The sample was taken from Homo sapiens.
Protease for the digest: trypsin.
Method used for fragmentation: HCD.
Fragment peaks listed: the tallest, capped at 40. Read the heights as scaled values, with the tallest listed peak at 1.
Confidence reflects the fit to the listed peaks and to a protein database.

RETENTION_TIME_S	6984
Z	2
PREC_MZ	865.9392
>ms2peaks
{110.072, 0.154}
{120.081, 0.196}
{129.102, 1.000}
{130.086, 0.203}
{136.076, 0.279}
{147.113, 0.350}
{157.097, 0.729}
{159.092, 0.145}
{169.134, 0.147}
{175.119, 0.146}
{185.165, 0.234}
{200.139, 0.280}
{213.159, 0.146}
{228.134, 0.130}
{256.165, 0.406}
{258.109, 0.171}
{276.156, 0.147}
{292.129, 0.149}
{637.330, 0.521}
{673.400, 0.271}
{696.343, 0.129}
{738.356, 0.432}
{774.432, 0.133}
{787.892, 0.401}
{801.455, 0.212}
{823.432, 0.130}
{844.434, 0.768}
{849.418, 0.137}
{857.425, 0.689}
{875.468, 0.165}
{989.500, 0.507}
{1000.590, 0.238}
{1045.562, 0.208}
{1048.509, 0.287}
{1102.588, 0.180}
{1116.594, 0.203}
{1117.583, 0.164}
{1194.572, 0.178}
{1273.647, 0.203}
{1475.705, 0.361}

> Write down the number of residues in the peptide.
Its length is 15 residues.

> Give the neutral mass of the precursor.
Subtract 1.00728 from the m/z and multiply the result by 2: 1729.864 Da.

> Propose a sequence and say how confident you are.
[Carbamyl]-LVSDGNINSDRIQEK
Estimated confidence: confident

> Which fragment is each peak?
- 129.102: a1
- 157.097: b1
- 857.425: precursor-NH3++
- 637.330: y11++
- 989.500: y8
- 738.356: y13++
- 256.165: b2
- 787.892: y14++
- 1475.705: y13
- 147.113: y1
- 200.139: internal-NI-CO
- 673.400: y5
- 1273.647: y11
- 130.086: y1-NH3
- 1102.588: y9
- 258.109: internal-QE
- 875.468: y7
- 276.156: y2
- 228.134: internal-NI

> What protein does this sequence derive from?
Spectrin beta chain, non-erythrocytic 1 (SPTBN1, Q01082), residues 1235 to 1249.

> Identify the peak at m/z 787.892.
The peak at m/z 787.892 is assigned to y14++, which represents the last 14 residues (VSDGNINSDRIQEK), charge 2+.

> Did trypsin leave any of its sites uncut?
1, on the C-terminal side of R11.